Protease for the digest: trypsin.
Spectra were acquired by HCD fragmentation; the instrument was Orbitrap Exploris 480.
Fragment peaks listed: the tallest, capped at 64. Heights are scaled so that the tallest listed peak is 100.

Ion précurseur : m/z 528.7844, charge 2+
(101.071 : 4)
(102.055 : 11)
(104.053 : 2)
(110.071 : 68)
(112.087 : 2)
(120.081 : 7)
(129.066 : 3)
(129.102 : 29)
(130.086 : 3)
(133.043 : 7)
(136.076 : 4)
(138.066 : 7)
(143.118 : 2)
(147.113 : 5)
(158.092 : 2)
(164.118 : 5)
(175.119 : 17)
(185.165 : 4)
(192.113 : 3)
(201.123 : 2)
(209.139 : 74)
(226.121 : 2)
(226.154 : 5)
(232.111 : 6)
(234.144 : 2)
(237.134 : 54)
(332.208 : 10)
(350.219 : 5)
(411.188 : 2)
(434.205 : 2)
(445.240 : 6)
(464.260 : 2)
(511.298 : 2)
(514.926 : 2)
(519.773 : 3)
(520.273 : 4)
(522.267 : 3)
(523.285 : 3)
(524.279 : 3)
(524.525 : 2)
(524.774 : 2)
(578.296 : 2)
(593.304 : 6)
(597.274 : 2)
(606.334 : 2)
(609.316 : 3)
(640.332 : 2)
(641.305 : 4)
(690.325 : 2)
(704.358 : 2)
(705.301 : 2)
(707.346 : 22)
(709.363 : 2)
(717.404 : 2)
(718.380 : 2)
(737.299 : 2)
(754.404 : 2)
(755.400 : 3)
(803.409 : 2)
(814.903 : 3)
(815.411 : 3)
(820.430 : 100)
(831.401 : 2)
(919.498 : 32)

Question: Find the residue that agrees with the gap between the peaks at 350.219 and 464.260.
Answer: They sit 114.041 apart, and that matches asparagine (N) (residue mass 114.043).

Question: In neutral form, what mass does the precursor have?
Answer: From (m/z − 1.00728) × 2 we get 1055.554 Da.

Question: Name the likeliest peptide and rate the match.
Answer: HVINAAFER (confidence 0.99)

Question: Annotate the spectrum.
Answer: imm. E = 102.055, imm. H = 110.071, imm. R-NH3 = 112.087, imm. F = 120.081, y1-NH3 = 158.092, y1 = 175.119, a2 = 209.139, b2 = 237.134, b3-H2O = 332.208, b3 = 350.219, y3-NH3 = 434.205, b4 = 464.260, precursor-H2O++ = 519.773, precursor-NH3++ = 520.273, y4 = 522.267, y5 = 593.304, b6 = 606.334, y6-NH3 = 690.325, y6 = 707.346, y7-NH3 = 803.409, y7 = 820.430, y8 = 919.498